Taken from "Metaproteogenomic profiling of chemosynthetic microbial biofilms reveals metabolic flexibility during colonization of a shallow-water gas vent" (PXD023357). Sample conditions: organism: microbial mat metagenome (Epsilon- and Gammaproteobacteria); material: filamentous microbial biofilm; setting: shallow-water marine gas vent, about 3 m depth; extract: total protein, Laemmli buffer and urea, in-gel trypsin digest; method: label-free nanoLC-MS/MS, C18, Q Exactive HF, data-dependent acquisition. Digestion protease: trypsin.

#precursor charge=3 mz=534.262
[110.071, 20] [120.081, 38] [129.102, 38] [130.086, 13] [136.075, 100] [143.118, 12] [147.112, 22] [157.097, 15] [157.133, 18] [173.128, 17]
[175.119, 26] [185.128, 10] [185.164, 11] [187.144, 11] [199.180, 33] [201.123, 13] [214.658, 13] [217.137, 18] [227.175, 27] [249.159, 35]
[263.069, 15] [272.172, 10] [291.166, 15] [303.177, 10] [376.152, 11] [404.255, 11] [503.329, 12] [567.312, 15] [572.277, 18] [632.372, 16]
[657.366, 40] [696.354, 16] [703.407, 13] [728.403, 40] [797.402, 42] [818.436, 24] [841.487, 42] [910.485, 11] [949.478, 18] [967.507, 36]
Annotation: 136.075: imm(Y) | 175.119: y1 | 249.159: a2 | 376.152: internal-LDM[+15.9949] | 503.329: y4 | 632.372: y5 | 703.407: y6 | 818.436: y7 | 949.478: y8
Proposed peptide: YLDM[+15.9949]IMDAEVTKR
Confidence in the match: fairly confident, 90%
Other candidates: YLDMIM[+15.9949]DAEVTKR (doubtful, 5%)
Modified residues: oxidation on M4
Chemical formula: C68H113N17O23S2
Theoretical neutral mass: 1599.7637 Da
Intensity explained: 28%
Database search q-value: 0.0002
Order not shown by the fragments: Y1-I5, V10-K12